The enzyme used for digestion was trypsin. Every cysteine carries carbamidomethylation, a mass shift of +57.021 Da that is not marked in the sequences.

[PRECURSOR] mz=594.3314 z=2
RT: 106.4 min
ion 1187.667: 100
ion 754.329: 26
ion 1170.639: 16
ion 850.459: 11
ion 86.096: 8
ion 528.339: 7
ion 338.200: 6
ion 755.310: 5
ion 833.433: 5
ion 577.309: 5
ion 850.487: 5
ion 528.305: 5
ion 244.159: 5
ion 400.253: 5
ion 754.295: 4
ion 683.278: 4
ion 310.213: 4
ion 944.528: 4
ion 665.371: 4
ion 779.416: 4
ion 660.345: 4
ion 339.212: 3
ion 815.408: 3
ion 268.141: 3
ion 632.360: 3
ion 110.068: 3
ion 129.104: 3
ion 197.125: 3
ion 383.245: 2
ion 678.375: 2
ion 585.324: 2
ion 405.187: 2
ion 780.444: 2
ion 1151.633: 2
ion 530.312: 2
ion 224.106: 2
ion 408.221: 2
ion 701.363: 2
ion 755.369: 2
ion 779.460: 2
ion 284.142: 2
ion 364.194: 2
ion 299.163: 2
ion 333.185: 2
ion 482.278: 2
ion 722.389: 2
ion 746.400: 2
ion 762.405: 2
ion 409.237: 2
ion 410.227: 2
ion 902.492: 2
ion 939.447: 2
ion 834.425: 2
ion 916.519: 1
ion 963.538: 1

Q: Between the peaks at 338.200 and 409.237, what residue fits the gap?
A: The spacing of 71.037 matches alanine (A), whose residue mass is 71.037.

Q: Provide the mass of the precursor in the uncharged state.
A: It comes to 1186.648 Da, via (m/z − 1.00728) × 2.

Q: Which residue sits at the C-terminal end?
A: Lysine, written K.

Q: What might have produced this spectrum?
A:
* [Gln->pyro-Glu]-QLIANHQRPK, 99%

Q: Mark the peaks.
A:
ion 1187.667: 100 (?)
ion 754.329: 26 (?)
ion 1170.639: 16 (?)
ion 850.459: 11 (y7)
ion 86.096: 8 (imm(L/I))
ion 528.339: 7 (?)
ion 338.200: 6 (b3)
ion 755.310: 5 (?)
ion 833.433: 5 (y7-NH3)
ion 577.309: 5 (?)
ion 850.487: 5 (?)
ion 528.305: 5 (?)
ion 244.159: 5 (y2)
ion 400.253: 5 (?)
ion 754.295: 4 (?)
ion 683.278: 4 (?)
ion 310.213: 4 (a3)
ion 944.528: 4 (?)
ion 665.371: 4 (y5)
ion 779.416: 4 (y6)
ion 660.345: 4 (b6)
ion 339.212: 3 (?)
ion 815.408: 3 (?)
ion 268.141: 3 (?)
ion 632.360: 3 (?)
ion 110.068: 3 (imm(H))
ion 129.104: 3 (?)
ion 197.125: 3 (a2)
ion 383.245: 2 (y3-NH3)
ion 678.375: 2 (?)
ion 585.324: 2 (prec-H2O++)
ion 405.187: 2 (?)
ion 780.444: 2 (?)
ion 1151.633: 2 (?)
ion 530.312: 2 (y9-NH3++)
ion 224.106: 2 (?)
ion 408.221: 2 (?)
ion 701.363: 2 (?)
ion 755.369: 2 (?)
ion 779.460: 2 (?)
ion 284.142: 2 (?)
ion 364.194: 2 (?)
ion 299.163: 2 (?)
ion 333.185: 2 (?)
ion 482.278: 2 (y8++)
ion 722.389: 2 (?)
ion 746.400: 2 (?)
ion 762.405: 2 (y6-NH3)
ion 409.237: 2 (b4)
ion 410.227: 2 (?)
ion 902.492: 2 (?)
ion 939.447: 2 (?)
ion 834.425: 2 (?)
ion 916.519: 1 (?)
ion 963.538: 1 (y8)

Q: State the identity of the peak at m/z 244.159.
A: m/z 244.159 is identified as y2, representing the last 2 residues (PK), charge 1+.

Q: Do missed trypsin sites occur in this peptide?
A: No missed cleavages.